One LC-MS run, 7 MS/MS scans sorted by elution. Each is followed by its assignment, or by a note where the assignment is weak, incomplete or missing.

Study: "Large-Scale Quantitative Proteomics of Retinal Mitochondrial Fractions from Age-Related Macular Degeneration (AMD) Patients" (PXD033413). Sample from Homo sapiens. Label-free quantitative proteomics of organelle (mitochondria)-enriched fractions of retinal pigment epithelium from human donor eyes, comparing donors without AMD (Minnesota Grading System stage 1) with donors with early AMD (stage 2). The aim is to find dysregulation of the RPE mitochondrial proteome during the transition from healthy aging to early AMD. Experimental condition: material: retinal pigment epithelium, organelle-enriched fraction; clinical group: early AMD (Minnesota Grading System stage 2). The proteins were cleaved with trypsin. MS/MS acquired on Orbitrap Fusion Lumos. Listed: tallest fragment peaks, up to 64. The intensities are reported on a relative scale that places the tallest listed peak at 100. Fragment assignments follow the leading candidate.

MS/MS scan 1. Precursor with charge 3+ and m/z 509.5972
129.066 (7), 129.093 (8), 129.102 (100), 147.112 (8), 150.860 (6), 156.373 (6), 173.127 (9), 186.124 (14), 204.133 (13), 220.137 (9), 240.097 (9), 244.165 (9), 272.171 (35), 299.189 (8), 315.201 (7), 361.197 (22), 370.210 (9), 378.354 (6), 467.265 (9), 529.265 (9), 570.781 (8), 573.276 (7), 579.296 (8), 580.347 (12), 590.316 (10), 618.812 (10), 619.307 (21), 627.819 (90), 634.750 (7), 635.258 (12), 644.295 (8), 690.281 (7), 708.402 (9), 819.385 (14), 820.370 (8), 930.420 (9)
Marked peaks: 147.112 y1, 204.133 y2, 590.316 y5, 819.385 y7, 579.296 y10++, 627.819 y11++, 370.210 b4, 467.265 b5, 580.347 b6, 708.402 b7, 129.102 y1-H2O, 186.124 y2-H2O, 930.420 y8-NH3, 570.781 y10-NH3++, 618.812 y11-H2O++, 619.307 y11-NH3++
Top candidate: SGKPPLQNN(deam)EKEGK
Chance of being right: 0.75
Next best: SGKPPLQN(deam)NEKEGK - 0.25
Species: Homo sapiens

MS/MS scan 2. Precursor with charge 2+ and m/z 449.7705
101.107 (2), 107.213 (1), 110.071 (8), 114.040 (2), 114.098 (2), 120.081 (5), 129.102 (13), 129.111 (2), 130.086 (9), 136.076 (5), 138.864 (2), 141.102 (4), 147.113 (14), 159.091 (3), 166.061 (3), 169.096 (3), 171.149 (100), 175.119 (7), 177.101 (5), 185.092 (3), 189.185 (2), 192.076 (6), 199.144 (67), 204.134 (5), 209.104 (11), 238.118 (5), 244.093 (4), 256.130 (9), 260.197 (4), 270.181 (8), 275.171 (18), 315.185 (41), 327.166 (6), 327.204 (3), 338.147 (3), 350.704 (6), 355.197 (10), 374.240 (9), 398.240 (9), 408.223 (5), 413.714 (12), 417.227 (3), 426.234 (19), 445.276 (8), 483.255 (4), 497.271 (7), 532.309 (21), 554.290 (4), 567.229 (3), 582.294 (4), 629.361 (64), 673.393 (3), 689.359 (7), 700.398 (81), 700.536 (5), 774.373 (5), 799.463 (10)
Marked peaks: 147.113 y1, 204.134 y2, 275.171 y3, 374.240 y4, 445.276 y5, 532.309 y6, 629.361 y7, 315.185 y7++, 700.398 y8, 350.704 y8++, 799.463 y9, 199.144 b2, 270.181 b3, 129.102 y1-H2O, 130.086 y1-NH3, 171.149 a2, 141.102 AP-CO internal, 169.096 AP internal, 185.092 PS internal, 238.118 APS-H2O internal, 256.130 APS internal, 327.166 APSA internal, 355.197 VAPS internal, 426.234 PSAVA internal, 483.255 PSAVAG internal, 101.107 imm K
Top candidate: VVAPSAVAGK
Chance of being right: 0.99
Share of listed intensity explained: 79%
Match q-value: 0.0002
Species: Homo sapiens
Order not fixed by the main ion series: none

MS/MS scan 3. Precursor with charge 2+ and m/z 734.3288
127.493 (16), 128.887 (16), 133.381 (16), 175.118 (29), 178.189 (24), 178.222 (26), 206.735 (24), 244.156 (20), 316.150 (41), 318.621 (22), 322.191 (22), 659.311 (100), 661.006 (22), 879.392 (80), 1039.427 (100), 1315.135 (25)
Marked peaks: 175.118 y1, 659.311 y7, 879.392 y9, 1039.427 y10, 316.150 b3
Top candidate: SDLLC(cam)GYPEGGGSR
Chance of being right: 0.90
Share of listed intensity explained: 60%
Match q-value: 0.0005
Species: Homo sapiens
Order not fixed by the main ion series: S1-L3, G6-Y7, P8-S13

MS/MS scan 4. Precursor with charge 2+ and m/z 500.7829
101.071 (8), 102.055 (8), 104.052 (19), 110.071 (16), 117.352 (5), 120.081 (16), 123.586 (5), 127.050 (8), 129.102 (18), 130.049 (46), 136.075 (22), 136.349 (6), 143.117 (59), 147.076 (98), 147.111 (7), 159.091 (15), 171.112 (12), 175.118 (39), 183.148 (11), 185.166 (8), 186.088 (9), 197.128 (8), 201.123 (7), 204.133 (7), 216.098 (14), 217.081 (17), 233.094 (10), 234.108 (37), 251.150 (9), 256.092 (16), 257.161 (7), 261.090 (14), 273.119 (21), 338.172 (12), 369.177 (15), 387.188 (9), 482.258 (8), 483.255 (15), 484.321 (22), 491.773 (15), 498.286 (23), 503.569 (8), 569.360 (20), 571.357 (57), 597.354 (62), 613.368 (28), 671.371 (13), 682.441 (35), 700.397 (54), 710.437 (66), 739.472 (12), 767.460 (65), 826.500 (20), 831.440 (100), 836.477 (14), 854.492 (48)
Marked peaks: 147.076 y1, 234.108 y2, 498.286 b4, 597.354 b5, 710.437 b6, 767.460 b7, 854.492 b8, 130.049 y1-NH3, 216.098 y2-H2O, 217.081 y2-NH3, 273.119 y3-H2O, 387.188 y4-NH3, 836.477 b8-H2O, 569.360 a5, 682.441 a6, 826.500 a8, 143.117 LG-CO internal, 171.112 LG internal, 101.071 imm Q, 104.052 imm M
Top candidate: RPLMVLGSQ
Chance of being right: 0.99
Share of listed intensity explained: 52%
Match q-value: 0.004
Species: Homo sapiens
Order not fixed by the main ion series: R1-M4

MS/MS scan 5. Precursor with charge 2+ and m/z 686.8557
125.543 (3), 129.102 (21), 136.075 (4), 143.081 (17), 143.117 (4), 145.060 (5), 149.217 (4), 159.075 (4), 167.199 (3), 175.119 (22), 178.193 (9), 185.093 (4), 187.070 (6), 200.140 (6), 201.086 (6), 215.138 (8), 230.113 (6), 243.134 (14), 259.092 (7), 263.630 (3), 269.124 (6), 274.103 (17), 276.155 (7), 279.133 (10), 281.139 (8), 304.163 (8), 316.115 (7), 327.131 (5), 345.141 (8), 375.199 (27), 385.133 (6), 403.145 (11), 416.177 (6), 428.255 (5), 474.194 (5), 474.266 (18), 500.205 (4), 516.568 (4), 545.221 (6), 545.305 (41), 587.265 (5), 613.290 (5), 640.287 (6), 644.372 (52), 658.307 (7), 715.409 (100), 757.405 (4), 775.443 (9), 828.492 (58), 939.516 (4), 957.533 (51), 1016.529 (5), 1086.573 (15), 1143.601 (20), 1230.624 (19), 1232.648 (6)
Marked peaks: 175.119 y1, 304.163 y2, 375.199 y3, 474.266 y4, 545.305 y5, 644.372 y6, 715.409 y7, 828.492 y8, 957.533 y9, 1086.573 y10, 1143.601 y11, 1230.624 y12, 143.081 b2, 230.113 b3, 416.177 b5, 545.221 b6, 658.307 b7, 939.516 y9-H2O, 269.124 b4-H2O, 640.287 b7-H2O, 145.060 SG internal, 159.075 AS internal, 187.070 GE internal, 201.086 AE internal, 215.138 EL-CO internal, 243.134 EL internal, 259.092 EE internal, 274.103 SGE internal, 316.115 GEE internal, 345.141 ASGE internal, 403.145 SGEE internal
Top candidate: AASGEELAVAVAER
Chance of being right: 0.99
Share of listed intensity explained: 80%
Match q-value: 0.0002
Species: Homo sapiens
Order not fixed by the main ion series: none

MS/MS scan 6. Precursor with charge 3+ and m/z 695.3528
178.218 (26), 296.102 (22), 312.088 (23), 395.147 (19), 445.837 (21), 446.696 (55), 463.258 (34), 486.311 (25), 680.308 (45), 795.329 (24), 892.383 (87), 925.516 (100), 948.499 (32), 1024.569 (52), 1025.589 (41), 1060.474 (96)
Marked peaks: 925.516 y8, 463.258 y8++, 1024.569 y9, 1060.474 b9
Top candidate: EDRESLQMAVGPFLHILE
Chance of being right: 0.60
Next best: anything else - 0.40

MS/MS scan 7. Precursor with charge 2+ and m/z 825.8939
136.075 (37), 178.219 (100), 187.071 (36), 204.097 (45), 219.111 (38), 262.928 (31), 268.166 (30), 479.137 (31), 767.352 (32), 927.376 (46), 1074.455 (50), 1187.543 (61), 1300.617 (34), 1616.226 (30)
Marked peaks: 204.097 y2, 767.352 b7, 927.376 b8, 1074.455 b9, 1187.543 b10, 1300.617 b11, 187.071 y2-NH3, 219.111 FA internal
Top candidate: VPEDPTQC(cam)FLLFAN
Chance of being right: 0.90
Share of listed intensity explained: 57%
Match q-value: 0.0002
Species: Homo sapiens
Order not fixed by the main ion series: V1-Q7, A13-N14